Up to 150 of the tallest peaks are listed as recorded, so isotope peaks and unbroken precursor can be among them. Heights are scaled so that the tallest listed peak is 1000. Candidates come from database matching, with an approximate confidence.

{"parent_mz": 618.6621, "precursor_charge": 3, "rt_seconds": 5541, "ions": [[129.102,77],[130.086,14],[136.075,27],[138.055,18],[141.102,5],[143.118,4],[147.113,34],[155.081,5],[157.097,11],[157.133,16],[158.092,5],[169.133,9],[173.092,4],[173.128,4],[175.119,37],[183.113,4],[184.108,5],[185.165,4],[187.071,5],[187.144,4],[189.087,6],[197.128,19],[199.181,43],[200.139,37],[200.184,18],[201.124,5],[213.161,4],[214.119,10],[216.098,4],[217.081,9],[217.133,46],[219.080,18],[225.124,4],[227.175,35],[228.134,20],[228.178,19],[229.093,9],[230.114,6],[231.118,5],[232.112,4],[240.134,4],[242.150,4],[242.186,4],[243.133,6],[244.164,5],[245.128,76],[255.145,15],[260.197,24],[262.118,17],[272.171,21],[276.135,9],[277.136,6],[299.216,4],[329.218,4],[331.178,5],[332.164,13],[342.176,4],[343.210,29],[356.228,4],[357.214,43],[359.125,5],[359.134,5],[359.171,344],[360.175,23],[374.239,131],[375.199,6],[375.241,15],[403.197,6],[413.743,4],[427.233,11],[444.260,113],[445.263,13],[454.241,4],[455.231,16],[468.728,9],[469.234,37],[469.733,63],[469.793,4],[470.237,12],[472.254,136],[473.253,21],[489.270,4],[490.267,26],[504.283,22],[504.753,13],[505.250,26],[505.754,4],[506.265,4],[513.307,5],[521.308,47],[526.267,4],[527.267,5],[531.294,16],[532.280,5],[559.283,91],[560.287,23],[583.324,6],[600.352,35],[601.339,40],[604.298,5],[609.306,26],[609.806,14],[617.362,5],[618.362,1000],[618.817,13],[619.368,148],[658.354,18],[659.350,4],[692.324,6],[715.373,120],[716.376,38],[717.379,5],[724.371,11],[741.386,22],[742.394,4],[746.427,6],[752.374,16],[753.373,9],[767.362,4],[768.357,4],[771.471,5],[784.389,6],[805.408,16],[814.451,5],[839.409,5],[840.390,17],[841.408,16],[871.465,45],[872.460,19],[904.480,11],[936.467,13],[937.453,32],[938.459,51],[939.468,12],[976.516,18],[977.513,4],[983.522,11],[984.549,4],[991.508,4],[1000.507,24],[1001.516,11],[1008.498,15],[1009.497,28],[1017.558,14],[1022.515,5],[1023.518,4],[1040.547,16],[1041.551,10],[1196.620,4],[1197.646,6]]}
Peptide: AKAEINNLEGVGVSEAPR
ID confidence: 99%
Formula: C78H132N24O28 | Monoisotopic mass: 1852.9643 Da | Mass error: +0.1 ppm | Matched intensity: 20% | Cleavages seen: 13 of 17 | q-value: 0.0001
Assigned peaks: y1 at 175.12 | y2 at 272.17 | y3 at 343.21 | y4 at 472.25 | y5 at 559.28 | y6 at 658.35 | y7 at 715.37 | y8 at 814.45 | y9 at 871.47 | y10 at 1000.51 | b2 at 200.14 | b5 at 513.31 | b7 at 741.39 | b9 at 983.52 | b10 at 1040.55 | b12 at 1196.62 | y1-17 at 158.09 | y2-17 at 255.15 | y4-18 at 454.24 | y4-17 at 455.23 | y9-18^2 at 427.23 | b2-17 at 183.11 | b7-17 at 724.37 | b10-18 at 1022.52 | int GVG at 214.12 | int INN at 342.18 | y4+i at 473.25 | y5+i at 560.29 | y7+i at 716.38 | y7+2i at 717.38 | b7+i at 742.39 | y9+i at 872.46 | y10+i at 1001.52 | b10-18+i at 1023.52 | b10+i at 1041.55

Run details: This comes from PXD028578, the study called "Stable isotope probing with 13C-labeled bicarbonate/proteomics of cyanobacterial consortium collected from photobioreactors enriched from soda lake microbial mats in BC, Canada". The sample: organism: cyanobacterial consortium (Candidatus Phormidium alkaliphilum with heterotrophic bacteria); material: cell pellet; treatment: 13C-bicarbonate (2% 13C); setting: stirred photobioreactor, 16:8 h light:dark. For digestion, trypsin was used. The instrument in this experiment was Q Exactive; ions were fragmented by HCD.